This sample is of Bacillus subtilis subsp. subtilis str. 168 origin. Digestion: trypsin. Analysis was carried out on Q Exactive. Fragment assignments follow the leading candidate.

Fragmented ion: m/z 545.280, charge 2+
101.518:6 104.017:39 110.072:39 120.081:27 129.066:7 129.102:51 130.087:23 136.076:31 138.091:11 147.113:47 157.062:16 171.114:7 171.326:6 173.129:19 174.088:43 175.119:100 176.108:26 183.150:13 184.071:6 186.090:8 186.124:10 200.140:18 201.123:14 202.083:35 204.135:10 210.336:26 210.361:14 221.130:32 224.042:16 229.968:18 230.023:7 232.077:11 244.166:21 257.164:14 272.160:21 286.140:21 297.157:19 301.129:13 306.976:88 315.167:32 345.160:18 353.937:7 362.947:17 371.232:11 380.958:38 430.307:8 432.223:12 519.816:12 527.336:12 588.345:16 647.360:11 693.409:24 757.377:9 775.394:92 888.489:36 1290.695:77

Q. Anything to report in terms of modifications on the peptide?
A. None.

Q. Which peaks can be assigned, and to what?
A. 174.088 is a2, 175.119 is y1, 184.071 is b2-H2O, 202.083 is b2, 297.157 is b3-H2O, 315.167 is b3, 432.223 is y3, 757.377 is y6-H2O, 775.394 is y6, 888.489 is y7

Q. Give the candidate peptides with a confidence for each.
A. NSIETLQER (0.95)

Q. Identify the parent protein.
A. o-succinylbenzoate synthase (menC, O34514), residues 22 to 30.

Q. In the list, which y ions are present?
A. y1, y3, y6 and y7.